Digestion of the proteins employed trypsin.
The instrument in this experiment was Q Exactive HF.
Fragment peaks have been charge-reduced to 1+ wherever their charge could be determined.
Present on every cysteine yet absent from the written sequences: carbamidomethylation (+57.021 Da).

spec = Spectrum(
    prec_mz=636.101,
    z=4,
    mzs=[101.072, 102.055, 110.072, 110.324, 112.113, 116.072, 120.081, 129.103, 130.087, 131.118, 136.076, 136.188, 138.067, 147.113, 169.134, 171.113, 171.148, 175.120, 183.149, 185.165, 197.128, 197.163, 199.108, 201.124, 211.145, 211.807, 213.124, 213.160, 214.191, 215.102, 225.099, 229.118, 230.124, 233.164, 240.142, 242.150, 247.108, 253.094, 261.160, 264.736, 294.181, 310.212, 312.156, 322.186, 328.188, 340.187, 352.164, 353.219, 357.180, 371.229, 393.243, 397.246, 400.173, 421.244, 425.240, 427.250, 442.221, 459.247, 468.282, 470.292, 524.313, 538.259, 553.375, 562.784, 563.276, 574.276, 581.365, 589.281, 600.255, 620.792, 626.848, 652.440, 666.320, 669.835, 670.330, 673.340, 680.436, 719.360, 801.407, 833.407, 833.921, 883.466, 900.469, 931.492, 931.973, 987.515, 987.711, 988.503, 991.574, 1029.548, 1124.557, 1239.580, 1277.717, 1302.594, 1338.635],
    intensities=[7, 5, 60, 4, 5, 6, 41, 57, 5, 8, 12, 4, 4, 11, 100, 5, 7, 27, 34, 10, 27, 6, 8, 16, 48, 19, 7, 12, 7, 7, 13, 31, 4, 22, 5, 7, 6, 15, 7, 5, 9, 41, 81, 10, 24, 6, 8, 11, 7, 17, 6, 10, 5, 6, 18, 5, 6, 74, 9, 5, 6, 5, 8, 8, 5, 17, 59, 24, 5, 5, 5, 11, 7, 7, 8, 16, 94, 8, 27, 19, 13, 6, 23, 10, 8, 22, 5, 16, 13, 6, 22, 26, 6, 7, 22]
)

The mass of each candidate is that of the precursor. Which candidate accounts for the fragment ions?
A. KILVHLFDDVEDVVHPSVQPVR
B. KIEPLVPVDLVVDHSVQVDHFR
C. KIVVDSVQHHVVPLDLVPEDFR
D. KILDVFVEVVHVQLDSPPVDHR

Choice B, KIEPLVPVDLVVDHSVQVDHFR.

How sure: firm
Assignments: y1 at 175.120; y2 at 322.186; y3 at 459.247; y3^2 at 230.124; y4 at 574.276; y5 at 673.340; y6 at 801.407; y7 at 900.469; y8 at 987.515; y9 at 1124.557; y9^2 at 562.784; y10 at 1239.580; y11 at 1338.635; y11^2 at 669.835; y12^2 at 719.360; y14^2 at 833.407; y16^2 at 931.492; b3 at 371.229; b4 at 468.282; b5 at 581.365; b6 at 680.436; b9 at 991.574; y3-NH3 at 442.221; b3-H2O at 353.219; a2 at 214.191; a5 at 553.375; a6 at 652.440; internal-VP-CO at 169.134; internal-PL-CO at 183.149; internal-LV-CO at 185.165; internal-VP at 197.128; internal-DL-CO at 201.124; internal-PL at 211.145; internal-LV at 213.160; internal-VD at 215.102; internal-HS at 225.099; internal-DL at 229.118; internal-DH at 253.094; internal-PLV at 310.212; internal-PVD at 312.156; internal-VDL at 328.188; internal-IEP at 340.187; internal-VDH at 352.164; internal-PVDL at 425.240; Q immonium at 101.072; E immonium at 102.055; H immonium at 110.072; F immonium at 120.081